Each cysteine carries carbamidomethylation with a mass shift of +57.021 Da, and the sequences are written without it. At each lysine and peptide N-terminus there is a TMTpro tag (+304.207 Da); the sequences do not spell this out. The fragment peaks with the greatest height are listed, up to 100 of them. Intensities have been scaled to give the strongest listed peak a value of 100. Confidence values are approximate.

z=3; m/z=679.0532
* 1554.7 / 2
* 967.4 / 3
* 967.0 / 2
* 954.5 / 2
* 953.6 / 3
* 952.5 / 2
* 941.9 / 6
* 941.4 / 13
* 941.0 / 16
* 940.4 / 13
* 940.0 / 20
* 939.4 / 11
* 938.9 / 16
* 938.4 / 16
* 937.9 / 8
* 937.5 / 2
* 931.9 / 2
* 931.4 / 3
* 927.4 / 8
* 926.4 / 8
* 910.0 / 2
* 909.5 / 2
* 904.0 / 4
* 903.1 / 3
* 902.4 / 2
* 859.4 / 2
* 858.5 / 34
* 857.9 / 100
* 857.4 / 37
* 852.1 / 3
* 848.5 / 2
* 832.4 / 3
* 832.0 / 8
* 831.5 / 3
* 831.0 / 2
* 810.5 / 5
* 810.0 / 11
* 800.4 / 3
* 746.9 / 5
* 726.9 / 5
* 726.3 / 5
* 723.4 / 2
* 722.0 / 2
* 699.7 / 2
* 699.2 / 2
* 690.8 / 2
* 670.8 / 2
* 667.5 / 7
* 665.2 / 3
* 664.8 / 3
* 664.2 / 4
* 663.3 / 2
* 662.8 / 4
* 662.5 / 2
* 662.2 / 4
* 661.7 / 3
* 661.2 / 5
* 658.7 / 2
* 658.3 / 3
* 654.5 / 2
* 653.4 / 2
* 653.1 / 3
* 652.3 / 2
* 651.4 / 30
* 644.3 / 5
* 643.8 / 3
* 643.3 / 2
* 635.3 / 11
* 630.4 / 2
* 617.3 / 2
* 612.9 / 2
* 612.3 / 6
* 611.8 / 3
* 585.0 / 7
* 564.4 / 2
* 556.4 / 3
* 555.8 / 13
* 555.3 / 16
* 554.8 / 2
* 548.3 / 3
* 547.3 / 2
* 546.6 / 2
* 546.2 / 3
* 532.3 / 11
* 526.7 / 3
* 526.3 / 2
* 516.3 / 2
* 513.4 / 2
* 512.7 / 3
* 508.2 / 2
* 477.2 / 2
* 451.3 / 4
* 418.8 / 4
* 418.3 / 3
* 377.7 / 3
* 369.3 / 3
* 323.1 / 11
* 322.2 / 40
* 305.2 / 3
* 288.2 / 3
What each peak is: 322.2 y2, 555.3 b5^2, 611.8 b6^2, 857.9 b11^2, 926.4 y8, 937.5 b3
Likeliest peptide: KVTGDLTGAFDFR - 99%
Theoretical neutral mass: 2034.1395 Da
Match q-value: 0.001
Organism: Streptomyces formicae
Neutral mass: 2034.138 Da
Residues the ladder does not order: K1-T3, G4-D5, T7-D11, F12-R13

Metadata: Sampled organism(s): Streptomyces formicae. The sample: material: whole-cell biomass; medium: SFM agar; time: 5 days growth. The peptides come from proteins digested with trypsin. Acquisition details: instrument Orbitrap Eclipse, fragmentation CID. Low-resolution MS/MS; allow 0.5 m/z on fragment masses.